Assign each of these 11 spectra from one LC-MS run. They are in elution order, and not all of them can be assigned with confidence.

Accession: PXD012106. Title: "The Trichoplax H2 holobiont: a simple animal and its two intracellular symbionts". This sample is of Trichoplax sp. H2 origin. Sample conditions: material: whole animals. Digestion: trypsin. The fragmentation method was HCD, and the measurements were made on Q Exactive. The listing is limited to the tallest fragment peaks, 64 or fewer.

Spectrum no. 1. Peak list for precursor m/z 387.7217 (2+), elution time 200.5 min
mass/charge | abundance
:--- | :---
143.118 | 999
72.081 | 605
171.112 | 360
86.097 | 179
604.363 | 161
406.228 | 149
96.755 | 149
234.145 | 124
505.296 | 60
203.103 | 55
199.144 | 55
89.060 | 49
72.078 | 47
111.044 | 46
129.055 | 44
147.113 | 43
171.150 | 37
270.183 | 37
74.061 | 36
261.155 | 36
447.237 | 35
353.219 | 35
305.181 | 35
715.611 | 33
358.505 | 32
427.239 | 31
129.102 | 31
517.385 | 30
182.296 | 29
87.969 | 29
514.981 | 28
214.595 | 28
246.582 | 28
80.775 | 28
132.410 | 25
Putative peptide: no confident match
Some peaks fit a peptide that may have been co-isolated: AVVVTASK/2 at m/z 387.74, with 147.11 y1, 171.11 b2, 234.15 y2, 270.18 b3, 305.18 y3, 406.23 y4, 505.30 y5, 604.36 y6

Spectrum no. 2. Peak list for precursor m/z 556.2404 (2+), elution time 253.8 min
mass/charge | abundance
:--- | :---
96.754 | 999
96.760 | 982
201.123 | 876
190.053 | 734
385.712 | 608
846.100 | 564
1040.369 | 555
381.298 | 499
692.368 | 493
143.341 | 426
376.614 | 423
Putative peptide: [+42.0106]-M[+15.9949]DDAEGFLR
Estimated confidence: fairly high, 90%
Other possibilities: none close
PTMs: acetylation on the N-terminus and oxidation on M1
Residues whose order the peaks leave open: A4-R9
Marked peaks: 692.37 y6, 190.05 b1

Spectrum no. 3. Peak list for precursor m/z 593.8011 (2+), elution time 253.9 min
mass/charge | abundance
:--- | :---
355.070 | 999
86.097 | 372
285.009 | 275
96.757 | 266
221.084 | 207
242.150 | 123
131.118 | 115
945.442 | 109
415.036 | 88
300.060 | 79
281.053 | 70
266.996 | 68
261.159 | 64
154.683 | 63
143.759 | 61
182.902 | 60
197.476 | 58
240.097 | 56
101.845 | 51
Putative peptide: LQLDTEENPK
Estimated confidence: low, 60%
Other possibilities: none close
Marked peaks: 945.44 y8, 242.15 b2, 86.10 Imm-L/I

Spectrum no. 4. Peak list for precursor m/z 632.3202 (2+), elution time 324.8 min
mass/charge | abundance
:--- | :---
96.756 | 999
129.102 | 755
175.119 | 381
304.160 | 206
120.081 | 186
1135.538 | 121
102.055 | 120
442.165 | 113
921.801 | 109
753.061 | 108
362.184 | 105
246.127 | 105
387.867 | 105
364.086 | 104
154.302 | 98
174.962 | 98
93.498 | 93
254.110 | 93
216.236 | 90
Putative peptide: unknown

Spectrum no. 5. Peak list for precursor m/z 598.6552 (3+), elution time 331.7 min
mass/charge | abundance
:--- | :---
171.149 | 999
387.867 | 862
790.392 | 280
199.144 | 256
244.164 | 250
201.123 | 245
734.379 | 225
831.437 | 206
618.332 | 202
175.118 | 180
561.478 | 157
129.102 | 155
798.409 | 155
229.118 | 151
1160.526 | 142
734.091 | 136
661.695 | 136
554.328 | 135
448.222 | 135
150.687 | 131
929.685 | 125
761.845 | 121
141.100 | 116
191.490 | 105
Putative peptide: VVQTVVEAHGGLEQATR
Estimated confidence: fairly high, 90%
Other possibilities: none close
PTMs: none
Residues whose order the peaks leave open: T4-H9, G10-T16
Marked peaks: 175.12 y1, 831.44 y8, 734.38 y14^2+, 798.41 y15^2+, 199.14 b2, 171.15 a2

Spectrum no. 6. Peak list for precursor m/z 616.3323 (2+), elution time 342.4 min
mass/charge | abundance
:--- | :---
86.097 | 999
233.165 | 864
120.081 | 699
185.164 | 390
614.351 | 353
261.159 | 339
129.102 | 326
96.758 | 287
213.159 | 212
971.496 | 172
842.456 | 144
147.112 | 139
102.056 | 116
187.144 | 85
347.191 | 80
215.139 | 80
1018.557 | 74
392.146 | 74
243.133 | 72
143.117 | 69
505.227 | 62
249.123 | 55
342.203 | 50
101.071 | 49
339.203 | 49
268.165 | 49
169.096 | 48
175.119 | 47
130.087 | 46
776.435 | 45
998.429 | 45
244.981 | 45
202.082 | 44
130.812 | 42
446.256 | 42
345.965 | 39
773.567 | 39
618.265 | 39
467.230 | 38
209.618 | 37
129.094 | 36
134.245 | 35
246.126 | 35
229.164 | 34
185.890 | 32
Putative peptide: unidentified

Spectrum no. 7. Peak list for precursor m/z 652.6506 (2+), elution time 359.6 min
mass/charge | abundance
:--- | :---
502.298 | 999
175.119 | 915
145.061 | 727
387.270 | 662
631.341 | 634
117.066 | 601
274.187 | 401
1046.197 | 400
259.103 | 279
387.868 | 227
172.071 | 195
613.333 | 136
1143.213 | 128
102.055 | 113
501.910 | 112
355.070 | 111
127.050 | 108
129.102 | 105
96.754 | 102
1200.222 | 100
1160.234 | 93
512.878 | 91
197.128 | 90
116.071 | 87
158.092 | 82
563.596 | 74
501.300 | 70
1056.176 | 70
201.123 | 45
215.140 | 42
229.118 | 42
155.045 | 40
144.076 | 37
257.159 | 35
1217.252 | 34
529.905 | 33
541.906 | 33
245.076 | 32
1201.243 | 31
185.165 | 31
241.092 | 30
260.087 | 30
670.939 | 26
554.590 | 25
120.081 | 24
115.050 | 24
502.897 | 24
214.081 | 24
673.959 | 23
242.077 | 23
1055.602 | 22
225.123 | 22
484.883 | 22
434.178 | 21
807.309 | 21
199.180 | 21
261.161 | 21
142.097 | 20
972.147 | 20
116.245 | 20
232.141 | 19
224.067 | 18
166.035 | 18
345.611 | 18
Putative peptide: unassigned

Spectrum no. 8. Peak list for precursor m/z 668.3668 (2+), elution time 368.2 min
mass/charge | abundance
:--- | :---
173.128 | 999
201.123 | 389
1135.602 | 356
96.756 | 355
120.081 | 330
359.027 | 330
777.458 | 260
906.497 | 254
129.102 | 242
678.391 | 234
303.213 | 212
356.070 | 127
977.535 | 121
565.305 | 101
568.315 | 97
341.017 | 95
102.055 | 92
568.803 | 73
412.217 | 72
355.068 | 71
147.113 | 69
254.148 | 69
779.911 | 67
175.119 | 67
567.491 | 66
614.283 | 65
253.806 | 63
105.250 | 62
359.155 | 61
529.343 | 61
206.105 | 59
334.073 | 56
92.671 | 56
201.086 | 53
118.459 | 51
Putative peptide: SLGTAEVIFDRK
Estimated confidence: high, 99%
Other possibilities: none close
PTMs: none
Residues whose order the peaks leave open: S1-L2, G3-T4, F9-D10
Marked peaks: 147.11 y1, 303.21 y2, 565.31 y4, 678.39 y5, 777.46 y6, 906.50 y7, 977.54 y8, 1135.60 y10, 568.32 y10^2+, 201.12 b2, 129.10 y1-18, 412.22 b5-18, 173.13 a2, 201.09 int. AE, 359.16 int. GTAE, 102.06 Imm-E, 120.08 Imm-F

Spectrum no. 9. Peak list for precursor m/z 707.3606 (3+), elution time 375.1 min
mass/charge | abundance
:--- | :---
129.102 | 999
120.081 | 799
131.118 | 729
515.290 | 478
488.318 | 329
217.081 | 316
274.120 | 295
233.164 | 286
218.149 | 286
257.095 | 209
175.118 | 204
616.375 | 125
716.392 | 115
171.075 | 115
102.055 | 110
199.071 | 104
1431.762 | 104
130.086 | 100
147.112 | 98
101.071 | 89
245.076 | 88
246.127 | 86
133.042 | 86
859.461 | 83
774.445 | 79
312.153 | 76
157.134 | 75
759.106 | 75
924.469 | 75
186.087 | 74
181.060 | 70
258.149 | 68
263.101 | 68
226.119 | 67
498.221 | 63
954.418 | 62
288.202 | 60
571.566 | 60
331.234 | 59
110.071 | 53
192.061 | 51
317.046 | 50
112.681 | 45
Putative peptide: LC[+57.0215]EGQTPAEAEKNFLTIAK
Estimated confidence: fairly high, 90%
Other possibilities: none close
PTMs: carbamidomethylation on C2
Residues whose order the peaks leave open: L1-C2, G4-T6, P7-T16
Marked peaks: 147.11 y1, 218.15 y2, 331.23 y3, 1431.76 y13, 716.39 y13^2+, 859.46 y16^2+, 274.12 b2, 129.10 y1-18, 130.09 y1-17, 246.13 a2, 498.22 int. PAEAE, 101.07 Imm-Q, 102.06 Imm-E, 120.08 Imm-F, 133.04 Imm-C(cam)

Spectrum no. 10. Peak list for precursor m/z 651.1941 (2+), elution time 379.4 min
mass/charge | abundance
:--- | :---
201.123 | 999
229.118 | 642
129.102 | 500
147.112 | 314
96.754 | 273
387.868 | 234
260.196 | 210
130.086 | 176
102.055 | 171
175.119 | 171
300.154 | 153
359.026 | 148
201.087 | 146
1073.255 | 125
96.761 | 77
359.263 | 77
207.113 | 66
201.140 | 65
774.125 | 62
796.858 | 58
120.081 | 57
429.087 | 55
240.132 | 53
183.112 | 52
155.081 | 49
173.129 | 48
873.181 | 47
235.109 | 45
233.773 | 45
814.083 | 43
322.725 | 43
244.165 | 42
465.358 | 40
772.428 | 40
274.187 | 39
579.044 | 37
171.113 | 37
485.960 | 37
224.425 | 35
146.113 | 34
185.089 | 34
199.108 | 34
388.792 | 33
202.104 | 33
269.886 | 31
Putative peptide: unknown

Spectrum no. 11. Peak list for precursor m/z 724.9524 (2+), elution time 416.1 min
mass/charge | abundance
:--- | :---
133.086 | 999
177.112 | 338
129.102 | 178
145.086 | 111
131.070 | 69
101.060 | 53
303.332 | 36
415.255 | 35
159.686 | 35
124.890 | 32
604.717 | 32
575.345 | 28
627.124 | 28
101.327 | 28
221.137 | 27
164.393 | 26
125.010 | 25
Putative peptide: KRYIISLLSSLR
Estimated confidence: low, 60%
Other possibilities: none close
Marked peaks: 575.35 y5